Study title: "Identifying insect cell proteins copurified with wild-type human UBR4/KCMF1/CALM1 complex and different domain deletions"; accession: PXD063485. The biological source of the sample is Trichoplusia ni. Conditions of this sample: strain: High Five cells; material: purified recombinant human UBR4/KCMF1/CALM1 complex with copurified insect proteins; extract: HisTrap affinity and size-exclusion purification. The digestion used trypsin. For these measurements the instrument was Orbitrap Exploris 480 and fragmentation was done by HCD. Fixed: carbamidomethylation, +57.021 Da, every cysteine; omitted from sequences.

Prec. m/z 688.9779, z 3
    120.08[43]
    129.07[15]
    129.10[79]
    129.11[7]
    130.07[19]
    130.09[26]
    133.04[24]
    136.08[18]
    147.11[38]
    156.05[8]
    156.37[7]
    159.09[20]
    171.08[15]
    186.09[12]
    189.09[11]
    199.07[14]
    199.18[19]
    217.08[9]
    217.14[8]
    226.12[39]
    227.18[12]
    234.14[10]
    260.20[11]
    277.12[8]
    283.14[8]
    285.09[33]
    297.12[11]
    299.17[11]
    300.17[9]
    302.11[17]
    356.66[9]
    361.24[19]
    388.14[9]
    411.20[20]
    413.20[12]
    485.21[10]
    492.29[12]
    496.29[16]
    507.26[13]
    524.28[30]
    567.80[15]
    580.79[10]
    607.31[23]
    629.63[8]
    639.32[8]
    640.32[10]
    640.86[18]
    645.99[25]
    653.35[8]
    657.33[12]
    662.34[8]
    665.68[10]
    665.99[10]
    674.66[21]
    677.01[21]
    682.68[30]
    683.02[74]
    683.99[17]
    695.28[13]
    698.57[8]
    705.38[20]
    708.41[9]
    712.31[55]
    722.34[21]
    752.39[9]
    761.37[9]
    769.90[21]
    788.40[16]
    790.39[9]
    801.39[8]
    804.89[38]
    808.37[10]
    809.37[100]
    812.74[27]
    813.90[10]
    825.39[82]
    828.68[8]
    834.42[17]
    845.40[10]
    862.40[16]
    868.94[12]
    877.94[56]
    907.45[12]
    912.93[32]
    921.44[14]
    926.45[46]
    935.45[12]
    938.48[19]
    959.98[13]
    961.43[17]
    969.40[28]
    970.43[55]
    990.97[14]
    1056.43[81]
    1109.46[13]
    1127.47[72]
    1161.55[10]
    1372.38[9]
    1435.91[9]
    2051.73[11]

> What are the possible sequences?
WDPQGQLLASCSDDMTLK
Reliability: 0.90

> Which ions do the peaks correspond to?
147.11 y1+; 260.20 y2+; 361.24 y3+; 492.29 y4+; 607.31 y5+; 722.34 y6+; 809.37 y7+; 969.40 y8+; 485.21 y8++; 1056.43 y9+; 1127.47 y10+; 302.11 b2+; 712.31 b6+; 825.39 b7+; 938.48 b8+; 129.10 y1-H2O+; 130.09 y1-NH3+; 1109.46 y10-H2O+; 695.28 b6-NH3+; 808.37 b7-NH3+; 921.44 b8-NH3+; 283.14 int. PQG; 299.17 int. GQL; 411.20 int. PQGQ; 524.28 int. PQGQL; 133.04 immonium C(cam); 159.09 immonium W